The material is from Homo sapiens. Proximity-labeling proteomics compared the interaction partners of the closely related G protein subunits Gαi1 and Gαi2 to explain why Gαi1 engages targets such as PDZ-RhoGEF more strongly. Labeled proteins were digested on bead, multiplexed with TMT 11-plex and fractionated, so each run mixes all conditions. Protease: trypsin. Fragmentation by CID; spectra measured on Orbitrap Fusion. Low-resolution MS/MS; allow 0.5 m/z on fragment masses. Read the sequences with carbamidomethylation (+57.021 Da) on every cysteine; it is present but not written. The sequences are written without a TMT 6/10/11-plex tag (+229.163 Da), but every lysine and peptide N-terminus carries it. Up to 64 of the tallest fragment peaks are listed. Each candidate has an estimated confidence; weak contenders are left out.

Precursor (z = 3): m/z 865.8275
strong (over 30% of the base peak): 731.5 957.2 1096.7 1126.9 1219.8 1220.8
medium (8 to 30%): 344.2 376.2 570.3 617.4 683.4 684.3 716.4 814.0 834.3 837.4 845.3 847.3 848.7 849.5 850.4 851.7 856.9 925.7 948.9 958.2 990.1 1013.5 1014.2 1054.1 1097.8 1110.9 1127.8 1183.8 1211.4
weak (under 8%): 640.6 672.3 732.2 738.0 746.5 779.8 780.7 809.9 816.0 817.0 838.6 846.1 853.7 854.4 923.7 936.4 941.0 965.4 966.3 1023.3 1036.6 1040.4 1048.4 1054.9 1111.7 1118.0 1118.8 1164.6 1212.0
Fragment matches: y16(2+) at 1126.9; y13(2+) at 957.2; b4 at 683.4; b1 at 344.2; b3 at 570.3; y8(2+) at 716.4; b16(2+) at 1110.9; y14(2+) at 1013.5; b14(2+) at 990.1; b4 iso1 at 684.3; y1 at 376.2; b15(2+) at 1054.1; y3 at 617.4; b13(2+) at 925.7; y11(2+) at 851.7; y10(2+) at 816.0; b9 at 1164.6; y9(2+) at 780.7; b8 at 1036.6; y4 at 746.5; b7 at 965.4
Putative IDs:
1) NPELPNAAQAQKEEQLK - 0.99
Modified residues: only the fixed ones | Chemical formula: C105[13C]12H194N27[15N]3O35 | Theoretical neutral mass: 2594.4637 Da | Precursor error: -1.1 ppm | Bonds covered: 11 of 16 | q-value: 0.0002 | Protein match: SWI/SNF-related matrix-associated actin-dependent regulator of chromatin subfamily A member 5 (SMARCA5, O60264) | Position in protein: 803-819 | Species: Homo sapiens